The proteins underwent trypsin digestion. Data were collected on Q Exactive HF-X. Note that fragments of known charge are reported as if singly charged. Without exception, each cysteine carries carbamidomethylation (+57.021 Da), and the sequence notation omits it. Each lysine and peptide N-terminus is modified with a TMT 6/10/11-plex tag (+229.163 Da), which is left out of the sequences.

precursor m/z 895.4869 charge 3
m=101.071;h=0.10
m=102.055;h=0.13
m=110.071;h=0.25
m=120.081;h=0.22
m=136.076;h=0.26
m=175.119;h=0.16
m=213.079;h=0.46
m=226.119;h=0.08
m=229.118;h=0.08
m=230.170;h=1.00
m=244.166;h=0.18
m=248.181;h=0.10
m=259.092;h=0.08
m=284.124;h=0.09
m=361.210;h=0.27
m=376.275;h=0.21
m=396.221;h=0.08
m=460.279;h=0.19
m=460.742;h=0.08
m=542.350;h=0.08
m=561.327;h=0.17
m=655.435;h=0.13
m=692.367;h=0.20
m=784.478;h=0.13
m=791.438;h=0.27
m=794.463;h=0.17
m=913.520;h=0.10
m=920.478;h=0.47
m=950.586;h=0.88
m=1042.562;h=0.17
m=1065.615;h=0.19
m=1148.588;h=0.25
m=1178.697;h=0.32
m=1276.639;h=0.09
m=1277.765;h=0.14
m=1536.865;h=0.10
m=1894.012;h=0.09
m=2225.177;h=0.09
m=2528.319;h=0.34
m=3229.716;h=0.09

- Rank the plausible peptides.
  MVTMVEIDQMVIDGCKK, probability 99%

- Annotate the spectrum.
  - 101.071: imm Q
- 102.055: imm E
- 229.118: internal VE
- 230.170: whole tag
- 361.210: b1
- 376.275: y1
- 460.279: b2
- 561.327: b3
- 692.367: b4
- 791.438: b5
- 920.478: b6
- 950.586: y4
- 1065.615: y5
- 1148.588: b8
- 1178.697: y6
- 1276.639: b9
- 1277.765: y7
- 1536.865: y9
- 1894.012: y12
- 2225.177: y15

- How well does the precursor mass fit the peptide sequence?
  The error is 0.0 ppm relative to the theoretical m/z of 895.4869.